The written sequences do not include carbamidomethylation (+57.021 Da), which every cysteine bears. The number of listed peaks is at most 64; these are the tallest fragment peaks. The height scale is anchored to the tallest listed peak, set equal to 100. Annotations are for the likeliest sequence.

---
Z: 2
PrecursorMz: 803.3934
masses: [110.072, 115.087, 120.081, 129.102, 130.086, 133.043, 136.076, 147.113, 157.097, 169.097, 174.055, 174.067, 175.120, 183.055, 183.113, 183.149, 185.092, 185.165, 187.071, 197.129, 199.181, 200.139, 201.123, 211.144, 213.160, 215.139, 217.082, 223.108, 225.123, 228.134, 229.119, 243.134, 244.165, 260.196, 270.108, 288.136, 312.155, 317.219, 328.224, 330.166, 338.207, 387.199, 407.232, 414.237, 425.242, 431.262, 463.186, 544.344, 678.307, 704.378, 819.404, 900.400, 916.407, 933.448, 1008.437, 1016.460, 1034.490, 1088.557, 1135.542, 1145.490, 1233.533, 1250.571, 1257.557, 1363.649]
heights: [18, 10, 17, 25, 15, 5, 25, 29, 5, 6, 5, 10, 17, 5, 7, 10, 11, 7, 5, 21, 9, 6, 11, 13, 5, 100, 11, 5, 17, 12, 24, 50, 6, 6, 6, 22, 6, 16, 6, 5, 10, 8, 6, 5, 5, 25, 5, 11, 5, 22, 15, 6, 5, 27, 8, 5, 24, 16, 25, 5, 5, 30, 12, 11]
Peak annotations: y1 +K 147.11 | y2 +L 260.20 | y3 +G 317.22 | y4 +N 431.26 | y5 +L 544.34 | y6 +C 704.38 | y7 +D 819.40 | y8 +N 933.45 | y9 +T 1034.49 | y10 +T 1135.54 | y11 +D 1250.57 | y12 +L 1363.65 | b2 +EL 243.13 | y1-H2O 129.10 | y1-NH3 130.09 | y4-NH3 414.24 | y11-NH3 1233.53 | b2-H2O 225.12 | b3-H2O 338.21 | a2 215.14 | a3 328.22 | int(LN-CO) 200.14 | int(LD-CO) 201.12 | int(DT) 217.08 | int(LN) 228.13 | int(LD) 229.12 | int(LDT-H2O) 312.16 | int(LDT) 330.17 | Imm-C(cam) 133.04
Candidate peptides:
1) ELLDTTNDCLNGLK [firm, 99%]
PTMs: only the fixed ones | Chemical formula: C66H112N18O26S | Theoretical neutral mass: 1604.7716 Da | Error: +0.4 ppm | Matched intensity: 63% | Bonds covered: 12 of 13 | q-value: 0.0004 | Order taken from the database: E1-L2

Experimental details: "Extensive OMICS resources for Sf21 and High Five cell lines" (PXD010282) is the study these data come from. The study covers Spodoptera frugiperda and Trichoplusia ni. Recorded for this sample: strain: Sf21; material: cells; extract: tryptic peptides, high pH reversed-phase prefractionated; method: MaxQuant Andromeda peak list, HCD FTMS. Protease: trypsin. The peak lists were processed by MaxQuant, which moves fragments of known charge to their 1+ m/z.